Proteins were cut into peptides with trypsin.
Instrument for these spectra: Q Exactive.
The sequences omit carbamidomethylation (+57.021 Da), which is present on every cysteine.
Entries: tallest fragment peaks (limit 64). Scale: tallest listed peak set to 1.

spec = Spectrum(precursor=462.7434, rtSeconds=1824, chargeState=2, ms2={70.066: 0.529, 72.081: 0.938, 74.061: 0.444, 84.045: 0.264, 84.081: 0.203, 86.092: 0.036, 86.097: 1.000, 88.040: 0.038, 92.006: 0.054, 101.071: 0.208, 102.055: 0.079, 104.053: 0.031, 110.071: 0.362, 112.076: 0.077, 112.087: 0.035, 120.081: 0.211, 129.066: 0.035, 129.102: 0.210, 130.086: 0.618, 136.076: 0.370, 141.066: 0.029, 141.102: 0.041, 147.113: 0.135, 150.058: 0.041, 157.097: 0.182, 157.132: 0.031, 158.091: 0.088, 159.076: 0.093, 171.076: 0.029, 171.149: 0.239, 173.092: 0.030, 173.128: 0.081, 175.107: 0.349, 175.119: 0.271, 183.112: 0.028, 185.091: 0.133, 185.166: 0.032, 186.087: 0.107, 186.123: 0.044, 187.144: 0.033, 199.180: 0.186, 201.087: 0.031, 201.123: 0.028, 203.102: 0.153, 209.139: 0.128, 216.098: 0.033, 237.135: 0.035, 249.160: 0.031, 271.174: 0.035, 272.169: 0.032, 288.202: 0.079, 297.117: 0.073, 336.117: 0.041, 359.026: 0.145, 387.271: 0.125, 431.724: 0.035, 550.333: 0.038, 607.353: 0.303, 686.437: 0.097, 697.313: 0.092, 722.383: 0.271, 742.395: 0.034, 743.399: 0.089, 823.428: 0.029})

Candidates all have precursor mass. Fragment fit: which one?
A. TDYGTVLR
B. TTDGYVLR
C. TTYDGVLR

B: TTDGYVLR. Matched b and y ions per candidate: 4 for A, 8 for B and 6 for C.

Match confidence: very high, 99%
Interpreted peaks: 72.08 is V immonium; 74.06 is a1; 86.10 is L/I immonium; 88.04 is D immonium; 112.09 is R-NH3 immonium; 136.08 is Y immonium; 158.09 is y1-NH3; 175.11 is a2; 175.12 is y1; 185.09 is b2-H2O; 203.10 is b2; 271.17 is y2-NH3; 288.20 is y2; 336.12 is internal DGY; 387.27 is y3; 550.33 is y4; 607.35 is y5; 722.38 is y6; 823.43 is y7